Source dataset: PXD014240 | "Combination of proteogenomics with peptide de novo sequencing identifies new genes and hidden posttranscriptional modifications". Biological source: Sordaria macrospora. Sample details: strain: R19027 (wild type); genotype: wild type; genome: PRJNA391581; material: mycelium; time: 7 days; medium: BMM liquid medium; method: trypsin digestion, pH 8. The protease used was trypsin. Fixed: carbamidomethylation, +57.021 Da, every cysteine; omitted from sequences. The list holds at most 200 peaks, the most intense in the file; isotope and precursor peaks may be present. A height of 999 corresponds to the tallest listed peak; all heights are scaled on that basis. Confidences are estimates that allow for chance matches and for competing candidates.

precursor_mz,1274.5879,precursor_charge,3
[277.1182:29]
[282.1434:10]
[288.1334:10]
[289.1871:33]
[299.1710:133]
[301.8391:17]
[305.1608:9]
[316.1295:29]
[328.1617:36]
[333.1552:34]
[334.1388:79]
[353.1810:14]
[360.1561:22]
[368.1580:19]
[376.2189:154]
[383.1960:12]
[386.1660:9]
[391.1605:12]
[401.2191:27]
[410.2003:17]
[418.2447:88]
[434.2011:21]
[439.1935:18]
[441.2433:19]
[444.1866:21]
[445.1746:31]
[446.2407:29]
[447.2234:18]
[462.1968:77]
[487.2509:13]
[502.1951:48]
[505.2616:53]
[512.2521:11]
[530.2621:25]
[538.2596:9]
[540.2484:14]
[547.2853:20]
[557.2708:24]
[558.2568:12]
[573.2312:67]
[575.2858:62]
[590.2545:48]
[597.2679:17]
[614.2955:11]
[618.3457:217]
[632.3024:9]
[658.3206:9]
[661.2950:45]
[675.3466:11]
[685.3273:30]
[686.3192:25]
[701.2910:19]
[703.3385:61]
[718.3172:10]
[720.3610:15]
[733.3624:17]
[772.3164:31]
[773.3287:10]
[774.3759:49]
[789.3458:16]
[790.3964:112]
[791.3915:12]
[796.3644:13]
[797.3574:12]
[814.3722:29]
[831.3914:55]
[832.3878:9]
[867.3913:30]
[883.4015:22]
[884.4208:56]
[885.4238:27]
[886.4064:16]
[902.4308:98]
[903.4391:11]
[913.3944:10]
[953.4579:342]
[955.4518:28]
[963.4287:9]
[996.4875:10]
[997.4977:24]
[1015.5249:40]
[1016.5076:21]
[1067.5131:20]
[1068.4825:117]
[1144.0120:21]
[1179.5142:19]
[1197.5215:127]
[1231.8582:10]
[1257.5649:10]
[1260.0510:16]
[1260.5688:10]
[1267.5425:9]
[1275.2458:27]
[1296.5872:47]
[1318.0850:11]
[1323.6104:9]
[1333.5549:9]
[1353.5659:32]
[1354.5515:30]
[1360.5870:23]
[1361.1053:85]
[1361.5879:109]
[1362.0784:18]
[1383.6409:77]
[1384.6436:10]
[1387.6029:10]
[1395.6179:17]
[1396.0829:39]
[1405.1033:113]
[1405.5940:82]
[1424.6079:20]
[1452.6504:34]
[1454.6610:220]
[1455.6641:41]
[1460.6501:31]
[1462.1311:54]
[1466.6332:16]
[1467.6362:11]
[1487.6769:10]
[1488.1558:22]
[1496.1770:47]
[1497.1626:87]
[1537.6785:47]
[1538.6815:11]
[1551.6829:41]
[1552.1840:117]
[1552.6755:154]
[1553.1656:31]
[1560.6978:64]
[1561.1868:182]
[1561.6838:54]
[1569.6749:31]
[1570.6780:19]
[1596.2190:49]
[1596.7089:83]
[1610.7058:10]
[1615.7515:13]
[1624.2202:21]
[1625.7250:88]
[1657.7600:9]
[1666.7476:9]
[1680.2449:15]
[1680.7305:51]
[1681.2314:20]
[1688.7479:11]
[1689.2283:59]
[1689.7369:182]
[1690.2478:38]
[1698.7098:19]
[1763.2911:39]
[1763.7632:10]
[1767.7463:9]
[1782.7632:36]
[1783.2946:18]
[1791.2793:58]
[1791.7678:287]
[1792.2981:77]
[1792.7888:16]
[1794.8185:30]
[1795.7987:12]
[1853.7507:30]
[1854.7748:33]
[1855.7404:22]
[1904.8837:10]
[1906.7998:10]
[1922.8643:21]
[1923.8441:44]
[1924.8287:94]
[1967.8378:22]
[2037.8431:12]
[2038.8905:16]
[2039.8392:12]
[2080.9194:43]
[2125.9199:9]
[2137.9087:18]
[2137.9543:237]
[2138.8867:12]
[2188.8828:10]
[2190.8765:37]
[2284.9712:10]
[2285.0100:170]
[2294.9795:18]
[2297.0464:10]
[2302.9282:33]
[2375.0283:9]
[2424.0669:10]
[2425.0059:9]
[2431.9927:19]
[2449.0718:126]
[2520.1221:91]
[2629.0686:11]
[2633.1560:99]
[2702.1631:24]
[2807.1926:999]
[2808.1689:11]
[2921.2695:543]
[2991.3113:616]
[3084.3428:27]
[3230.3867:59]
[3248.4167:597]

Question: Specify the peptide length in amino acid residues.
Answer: 36 residues long.

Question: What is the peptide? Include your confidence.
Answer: LQGFEGAQAISSNAYFGRPEEDASVEDYGDLESAAK [0.99]

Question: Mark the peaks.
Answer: 2807.1926 (y26), 2991.3113 (y28), 953.4579 (y9), 2137.9543 (y20), 1454.6610 (y14), 618.3457 (y6), 2285.0100 (y21), 376.2189 (y4), 299.1710 (b3), 1197.5215 (y11), 1068.4825 (y10), 790.3964 (y8), 2633.1560 (y24), 902.4308 (b9), 1924.8287 (y18), 418.2447 (a4), 334.1388 (int. GFE), 1383.6409 (y13), 462.1968 (int. QGFE), 575.2858 (b5), 703.3385 (b7), 3230.3867 (y31-NH3), 884.4208 (b9-H2O), 831.3914 (b8), 505.2616 (y5), 1680.7305 (y16-H2O), 590.2545 (y11-H2O^2+), 1496.1770 (y28^2+), 1296.5872 (y12), 2080.9194 (y19), 1455.6641 (y14 isotope), 1551.6829 (y15-H2O), 1015.5249 (b10), 328.1617 (int. GAQA), 333.1552 (int. QGF), 289.1871 (y3), 1460.6501 (y27^2+), 1569.6749 (y15), 685.3273 (b7-H2O), 277.1182 (int. FE), 316.1295 (int. GFE-H2O), 446.2407 (b4), 814.3722 (b8-NH3), 885.4238 (b9-H2O isotope), 686.3192 (b7-NH3), 997.4977 (b10-H2O), 2702.1631 (y25-H2O), 557.2708 (b5-H2O), 1360.5870 (y25^2+), 1624.2202 (y31^2+), 547.2853 (a5), 1698.7098 (y16), 368.1580 (int. YFG), 1179.5142 (y11-H2O), 1570.6780 (y15 isotope), 439.1935 (int. AYFG), 1395.6179 (y26-NH3^2+), 733.3624 (y7), 1260.0510 (y23^2+), 1680.2449 (y32-NH3^2+), 487.2509 (y5-H2O), 1615.7515 (y31-NH3^2+), 558.2568 (b5-NH3), 391.1605 (int. GFEG), 903.4391 (b9 isotope), 1688.7479 (y32^2+), 614.2955 (b6-H2O), 675.3466 (a7), 1906.7998 (y18-H2O), 282.1434 (b3-NH3), 1487.6769 (y28-NH3^2+), 1384.6436 (y13 isotope), 386.1660 (int. EGAQ), 832.3878 (b8 isotope), 632.3024 (b6)

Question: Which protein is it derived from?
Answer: Arf-GAP domain-containing protein (SMACR_09463, A0A8S8ZI51), residues 419 to 454.

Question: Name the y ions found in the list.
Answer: y3, y4, y5, y6, y7, y8, y9, y10, y11, y12, y13, y14, y15, y16, y18, y19, y20, y21, y23, y24, y25, y26, y27, y28, y31 and y32.

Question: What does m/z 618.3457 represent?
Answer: For m/z 618.3457, the assignment is y6: the last 6 residues (LESAAK), charge 1+.

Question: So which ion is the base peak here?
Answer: mz=2807.1926; ion=y26; description=the last 26 residues (SSNAYFGRPEEDASVEDYGDLESAAK), charge 1+